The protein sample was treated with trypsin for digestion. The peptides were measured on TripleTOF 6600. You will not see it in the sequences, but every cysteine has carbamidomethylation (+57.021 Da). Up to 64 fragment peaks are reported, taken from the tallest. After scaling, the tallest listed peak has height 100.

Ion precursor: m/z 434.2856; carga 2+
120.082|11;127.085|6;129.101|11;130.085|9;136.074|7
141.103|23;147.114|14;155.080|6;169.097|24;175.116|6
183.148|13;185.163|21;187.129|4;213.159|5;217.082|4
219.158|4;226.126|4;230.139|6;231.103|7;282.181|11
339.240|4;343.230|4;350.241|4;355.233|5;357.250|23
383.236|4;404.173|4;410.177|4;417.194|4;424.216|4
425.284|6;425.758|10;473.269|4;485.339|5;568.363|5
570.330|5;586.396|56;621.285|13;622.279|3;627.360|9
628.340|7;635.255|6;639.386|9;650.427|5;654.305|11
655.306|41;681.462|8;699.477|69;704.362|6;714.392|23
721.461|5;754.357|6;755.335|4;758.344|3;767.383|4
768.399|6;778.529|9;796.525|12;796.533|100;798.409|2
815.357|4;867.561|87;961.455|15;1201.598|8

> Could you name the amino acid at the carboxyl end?
Residue: lysine (K).

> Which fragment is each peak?
147.114 y1 | 357.250 y3 | 485.339 y4 | 586.396 y5 | 699.477 y6 | 350.241 y6++ | 796.533 y7 | 169.097 b2 | 282.181 b3 | 383.236 b4 | 721.461 b7 | 129.101 y1-H2O | 130.085 y1-NH3 | 339.240 y3-H2O | 681.462 y6-H2O | 778.529 y7-H2O | 141.103 a2 | 355.233 a4 | 425.284 p-H2O++ | 867.561 p | 650.427 int(PLTKPL)

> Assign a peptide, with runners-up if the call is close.
APLTKPLK, 99%

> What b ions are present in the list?
b2, b3, b4 and b7.

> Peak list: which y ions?
y1, y3, y4, y5, y6 and y7.

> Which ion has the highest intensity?
m/z: 796.533 | Ion: y7 | Description: the last 7 residues (PLTKPLK), charge 1+